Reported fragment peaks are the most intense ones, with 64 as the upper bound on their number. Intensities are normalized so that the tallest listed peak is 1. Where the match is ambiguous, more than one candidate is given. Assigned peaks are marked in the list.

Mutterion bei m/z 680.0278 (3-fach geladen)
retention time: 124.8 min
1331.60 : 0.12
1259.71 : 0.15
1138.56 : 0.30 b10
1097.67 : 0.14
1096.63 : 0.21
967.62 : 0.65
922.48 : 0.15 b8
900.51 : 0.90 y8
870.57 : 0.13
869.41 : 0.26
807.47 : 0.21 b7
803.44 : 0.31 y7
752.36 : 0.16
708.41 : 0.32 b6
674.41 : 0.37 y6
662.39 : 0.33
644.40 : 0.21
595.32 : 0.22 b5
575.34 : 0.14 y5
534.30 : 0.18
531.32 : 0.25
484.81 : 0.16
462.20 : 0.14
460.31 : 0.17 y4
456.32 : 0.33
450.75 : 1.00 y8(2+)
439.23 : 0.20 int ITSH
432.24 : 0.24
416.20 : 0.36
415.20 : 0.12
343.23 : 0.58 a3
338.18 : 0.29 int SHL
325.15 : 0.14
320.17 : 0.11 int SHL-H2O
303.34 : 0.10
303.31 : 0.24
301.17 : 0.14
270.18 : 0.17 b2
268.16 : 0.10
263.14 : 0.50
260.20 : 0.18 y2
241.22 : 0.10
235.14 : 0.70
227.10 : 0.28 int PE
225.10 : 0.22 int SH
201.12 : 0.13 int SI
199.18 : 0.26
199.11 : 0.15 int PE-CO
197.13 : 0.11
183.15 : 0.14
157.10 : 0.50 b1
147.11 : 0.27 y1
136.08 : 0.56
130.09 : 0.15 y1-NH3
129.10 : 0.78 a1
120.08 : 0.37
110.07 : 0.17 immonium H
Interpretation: (carb)-LITSHLVDTDPEVDSIIK (high)
Mass error: -0.7 ppm
Intensity explained: 52%
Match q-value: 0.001
Observed mass: 2037.062 Da

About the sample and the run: enzyme=trypsin. The experiment used HCD for fragmentation.